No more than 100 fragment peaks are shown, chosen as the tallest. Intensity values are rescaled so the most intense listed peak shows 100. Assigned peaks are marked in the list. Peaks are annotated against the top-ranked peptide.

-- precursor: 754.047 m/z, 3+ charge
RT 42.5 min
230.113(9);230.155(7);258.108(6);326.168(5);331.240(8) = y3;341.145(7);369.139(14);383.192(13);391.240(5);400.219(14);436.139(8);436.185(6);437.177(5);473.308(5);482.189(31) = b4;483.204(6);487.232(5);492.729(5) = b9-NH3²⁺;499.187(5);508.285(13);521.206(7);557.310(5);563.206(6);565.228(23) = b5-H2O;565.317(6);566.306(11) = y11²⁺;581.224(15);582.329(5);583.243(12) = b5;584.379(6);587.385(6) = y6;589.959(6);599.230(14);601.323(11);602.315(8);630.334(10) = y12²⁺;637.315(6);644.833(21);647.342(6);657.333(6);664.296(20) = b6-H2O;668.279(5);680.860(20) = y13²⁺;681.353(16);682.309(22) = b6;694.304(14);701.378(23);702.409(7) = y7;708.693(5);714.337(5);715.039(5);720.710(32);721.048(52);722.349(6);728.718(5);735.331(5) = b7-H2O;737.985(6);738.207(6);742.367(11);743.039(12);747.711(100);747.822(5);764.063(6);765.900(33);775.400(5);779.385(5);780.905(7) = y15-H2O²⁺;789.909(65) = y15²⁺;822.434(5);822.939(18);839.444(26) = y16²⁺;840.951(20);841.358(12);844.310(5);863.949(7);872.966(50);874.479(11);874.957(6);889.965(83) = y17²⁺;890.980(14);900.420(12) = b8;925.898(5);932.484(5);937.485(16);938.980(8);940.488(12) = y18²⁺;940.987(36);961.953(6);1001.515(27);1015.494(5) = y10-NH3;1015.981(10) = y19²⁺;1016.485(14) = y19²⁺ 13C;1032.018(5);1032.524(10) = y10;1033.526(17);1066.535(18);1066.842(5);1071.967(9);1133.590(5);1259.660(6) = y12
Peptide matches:
#1 KTC(triox)TTVAFTQVNSEDKGALAK 0.45

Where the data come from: Sample organism: Homo sapiens. Sample details: material: cerebral cortex; clinical group: chronic traumatic encephalopathy; extract: sarkosyl-insoluble fraction. The digesting enzyme was trypsin. Instrument of acquisition: timsTOF Pro.